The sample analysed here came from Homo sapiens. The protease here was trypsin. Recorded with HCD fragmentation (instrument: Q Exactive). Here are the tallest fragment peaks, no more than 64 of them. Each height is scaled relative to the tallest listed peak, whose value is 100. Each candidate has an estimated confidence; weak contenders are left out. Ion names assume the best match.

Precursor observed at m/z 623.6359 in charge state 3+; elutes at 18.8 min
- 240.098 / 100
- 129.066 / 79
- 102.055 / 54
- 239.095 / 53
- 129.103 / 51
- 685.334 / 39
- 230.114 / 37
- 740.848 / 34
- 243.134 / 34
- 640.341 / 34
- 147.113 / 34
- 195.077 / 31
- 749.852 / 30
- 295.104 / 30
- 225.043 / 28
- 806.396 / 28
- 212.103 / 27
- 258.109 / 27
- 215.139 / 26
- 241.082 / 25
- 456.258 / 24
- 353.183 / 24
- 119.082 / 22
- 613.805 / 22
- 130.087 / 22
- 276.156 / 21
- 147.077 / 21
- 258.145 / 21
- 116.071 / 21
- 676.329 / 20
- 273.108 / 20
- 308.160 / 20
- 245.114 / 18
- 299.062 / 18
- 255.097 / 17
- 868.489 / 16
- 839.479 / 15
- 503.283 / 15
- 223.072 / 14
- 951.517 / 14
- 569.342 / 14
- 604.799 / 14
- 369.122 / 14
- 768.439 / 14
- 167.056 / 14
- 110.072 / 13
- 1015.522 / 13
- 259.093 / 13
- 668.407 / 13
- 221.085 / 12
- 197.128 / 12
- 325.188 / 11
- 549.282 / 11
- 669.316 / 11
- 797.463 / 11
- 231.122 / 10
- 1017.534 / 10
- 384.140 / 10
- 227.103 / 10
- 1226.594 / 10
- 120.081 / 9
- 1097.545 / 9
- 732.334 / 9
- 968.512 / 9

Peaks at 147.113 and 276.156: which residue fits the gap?
With a residue mass of 129.043, glutamate (E) matches the gap of 129.043.

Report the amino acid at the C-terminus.
Lysine, symbol K.

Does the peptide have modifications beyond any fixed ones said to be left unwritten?
Yes (methylation on E5).

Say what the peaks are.
147.11 [y1], 276.16 [y2], 503.28 [y4], 640.34 [y5], 768.44 [y6], 839.48 [y7], 968.51 [y8], 549.28 [y9²⁺], 1226.59 [y10], 613.81 [y10²⁺], 685.33 [y11²⁺], 749.85 [y12²⁺], 806.40 [y13²⁺], 258.11 [b2], 129.10 [y1-H2O], 130.09 [y1-NH3], 258.15 [y2-H2O], 604.80 [y10-H2O²⁺], 676.33 [y11-H2O²⁺], 740.85 [y12-H2O²⁺], 240.10 [b2-H2O], 241.08 [b2-NH3], 353.18 [b3-H2O], 102.06 [a1], 230.11 [a2], 215.14 [int(LE-CO)], 243.13 [int(LE)], 245.11 [int(EE[Methyl]-CO)], 255.10 [int(EE[Methyl]-H2O)], 259.09 [int(EE)], 273.11 [int(EE[Methyl])], 110.07 [imm H]

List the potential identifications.
  EQLEE[Methyl]EEEAKHNLEK - 0.85

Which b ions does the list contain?
b2.